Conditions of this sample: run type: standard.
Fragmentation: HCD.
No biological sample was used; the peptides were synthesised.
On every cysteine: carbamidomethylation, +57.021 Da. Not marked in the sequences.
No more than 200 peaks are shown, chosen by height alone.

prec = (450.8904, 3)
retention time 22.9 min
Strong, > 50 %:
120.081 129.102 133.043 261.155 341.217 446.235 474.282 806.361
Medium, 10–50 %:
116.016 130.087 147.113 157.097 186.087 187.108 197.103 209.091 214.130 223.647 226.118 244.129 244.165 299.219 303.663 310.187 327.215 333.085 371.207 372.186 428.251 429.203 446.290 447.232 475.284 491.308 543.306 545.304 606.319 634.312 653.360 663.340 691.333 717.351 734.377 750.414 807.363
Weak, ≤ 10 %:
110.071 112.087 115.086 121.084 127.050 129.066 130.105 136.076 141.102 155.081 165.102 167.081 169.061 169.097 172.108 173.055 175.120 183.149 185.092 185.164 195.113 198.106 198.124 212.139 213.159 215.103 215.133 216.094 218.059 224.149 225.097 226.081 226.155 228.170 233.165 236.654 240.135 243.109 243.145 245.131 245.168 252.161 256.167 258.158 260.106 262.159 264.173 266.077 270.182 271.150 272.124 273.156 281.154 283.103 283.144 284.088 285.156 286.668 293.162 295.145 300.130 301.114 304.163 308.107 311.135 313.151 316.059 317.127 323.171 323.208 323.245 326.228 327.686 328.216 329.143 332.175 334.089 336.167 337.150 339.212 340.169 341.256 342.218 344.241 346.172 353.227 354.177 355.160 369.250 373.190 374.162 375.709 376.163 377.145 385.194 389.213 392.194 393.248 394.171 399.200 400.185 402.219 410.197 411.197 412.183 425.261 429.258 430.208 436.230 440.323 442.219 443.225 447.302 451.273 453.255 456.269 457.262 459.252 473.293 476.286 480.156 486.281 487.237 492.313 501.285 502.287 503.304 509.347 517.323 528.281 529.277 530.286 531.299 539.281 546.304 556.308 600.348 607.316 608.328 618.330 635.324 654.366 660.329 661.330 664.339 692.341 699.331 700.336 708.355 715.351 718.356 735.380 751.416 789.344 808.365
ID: GRLFCGDVGQNK (99%)
Modified residues: only the fixed ones
Calculated mass: 1349.6510 Da
Explained intensity: 57%
Explained peaks:
y4 446.235
b7 806.361
y1-H2O 129.102
F immonium 120.081
b4 474.282
y2 261.155
C(cam) immonium 133.043
a4 446.290
y5 545.304
b2 214.130
b2-NH3 197.103
b7+i 807.363
b3 327.215
int(GQ) 186.087
int(CGD) 333.085
y2-NH3 244.129
b6 691.333
y1 147.113
a3 299.219
y7 717.351
int(DV-CO) 187.108
y3-NH3 372.186
a6 663.340
b4+i 475.284
y1-NH3 130.087
b3-NH3 310.187
int(VG) 157.097
a5 606.319
b5 634.312
y5+i 546.304
y6 660.329
y2-H2O 243.145
int(GQN) 300.130
int(CG) 218.059
int(VGQ) 285.156
y3-NH3+i 373.190
y2+i 262.159
int(GD) 173.055
b7+2i 808.365
int(DV) 215.103
y3 389.213
b6+i 692.341
y7+i 718.356
F immonium+i 121.084
a6+i 664.339
y1-H2O+i 130.105
int(QN) 243.109
b6^2 346.172
y5-NH3 528.281
int(DVGQ) 400.185
int(FCGD) 480.156
b3+i 328.216
y5^2 273.156
b2+i 215.133
int(FC) 308.107
int(GDV) 272.124
y2-NH3+i 245.131
int(GDVG) 329.143
y3^2 195.113
b4-H2O 456.269
int(VGQN) 399.200
b2-NH3+i 198.106
R-NH3 immonium 112.087
y6+i 661.330
b4+2i 476.286
int(CGD)+i 334.089
Further peaks fit a co-eluting peptide: VKIVCPPQSPPK (3+, m/z 450.59): b2 228.170, y2 244.165, y3 341.217, b3 341.256, y4 428.251, b4 440.323, y5 556.308, y6 653.360, y7 750.414